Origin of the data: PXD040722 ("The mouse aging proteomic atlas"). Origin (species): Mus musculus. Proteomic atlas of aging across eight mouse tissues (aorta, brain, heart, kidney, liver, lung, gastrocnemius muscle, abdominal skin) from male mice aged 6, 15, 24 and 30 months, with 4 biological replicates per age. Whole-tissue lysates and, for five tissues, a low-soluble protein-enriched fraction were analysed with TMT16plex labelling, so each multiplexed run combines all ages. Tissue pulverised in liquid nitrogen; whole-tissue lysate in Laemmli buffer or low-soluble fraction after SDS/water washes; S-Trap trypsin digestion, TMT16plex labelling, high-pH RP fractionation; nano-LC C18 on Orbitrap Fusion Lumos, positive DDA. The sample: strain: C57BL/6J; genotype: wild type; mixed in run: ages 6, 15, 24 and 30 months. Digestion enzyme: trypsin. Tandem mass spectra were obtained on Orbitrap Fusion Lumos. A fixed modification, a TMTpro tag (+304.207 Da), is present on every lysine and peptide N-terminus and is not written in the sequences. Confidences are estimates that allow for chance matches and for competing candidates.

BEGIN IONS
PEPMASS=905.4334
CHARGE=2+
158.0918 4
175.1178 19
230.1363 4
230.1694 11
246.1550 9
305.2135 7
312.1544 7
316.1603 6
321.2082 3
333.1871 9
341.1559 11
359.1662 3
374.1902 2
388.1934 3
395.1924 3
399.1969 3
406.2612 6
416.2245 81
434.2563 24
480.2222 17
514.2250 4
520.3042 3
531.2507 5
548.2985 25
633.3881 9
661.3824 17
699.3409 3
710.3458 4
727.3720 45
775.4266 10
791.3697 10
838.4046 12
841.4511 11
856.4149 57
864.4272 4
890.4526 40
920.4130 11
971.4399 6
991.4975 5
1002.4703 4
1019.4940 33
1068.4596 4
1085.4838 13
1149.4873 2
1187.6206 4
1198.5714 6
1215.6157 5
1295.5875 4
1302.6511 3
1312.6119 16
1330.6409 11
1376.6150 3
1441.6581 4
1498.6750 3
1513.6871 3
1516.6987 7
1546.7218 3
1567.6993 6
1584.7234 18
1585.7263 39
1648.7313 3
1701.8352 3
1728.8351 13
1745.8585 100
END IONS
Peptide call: ENINDEPVDM[Oxidation]SAR (firm, 99%)
Modified residues: oxidation on M10; Elemental formula: C67[13C]7H121N19[15N]2O29S; Monoisotopic mass: 1808.8535 Da; Explained intensity: 65%; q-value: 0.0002; Protein match: Transcriptional repressor p66-beta (Gatad2b, Q8VHR5); Location: 99-111; Precursor neutral mass: 1808.852 Da; Order not fixed by the main ion series: P7-V8
Fragment matches:
| m/z | ion |
|---|---|
| 175.1178 | y_1+ |
| 246.1550 | y_2+ |
| 333.1871 | y_3+ |
| 480.2222 | y_4+ |
| 791.3697 | y_7+ |
| 920.4130 | y_8+ |
| 1149.4873 | y_10+ |
| 1376.6150 | y_12+ |
| 434.2563 | b_1+ |
| 548.2985 | b_2+ |
| 661.3824 | b_3+ |
| 775.4266 | b_4+ |
| 890.4526 | b_5+ |
| 1019.4940 | b_6+ |
| 1215.6157 | b_8+ |
| 1330.6409 | b_9+ |
| 158.0918 | y_1-NH3+ |
| 316.1603 | y_3-NH3+ |
| 416.2245 | y_4-CH4SO+ |
| 531.2507 | y_5-CH4SO+ |
| 727.3720 | y_7-CH4SO+ |
| 856.4149 | y_8-CH4SO+ |
| 971.4399 | y_9-CH4SO+ |
| 1085.4838 | y_10-CH4SO+ |
| 1198.5714 | y_11-CH4SO+ |
| 1312.6119 | y_12-CH4SO+ |
| 1002.4703 | b_6-NH3+ |
| 406.2612 | a_1+ |
| 520.3042 | a_2+ |
| 633.3881 | a_3+ |
| 991.4975 | a_6+ |
| 1187.6206 | a_8+ |
| 1302.6511 | a_9+ |
| 312.1544 | PVD internal |
| 305.2135 | cleaved tag |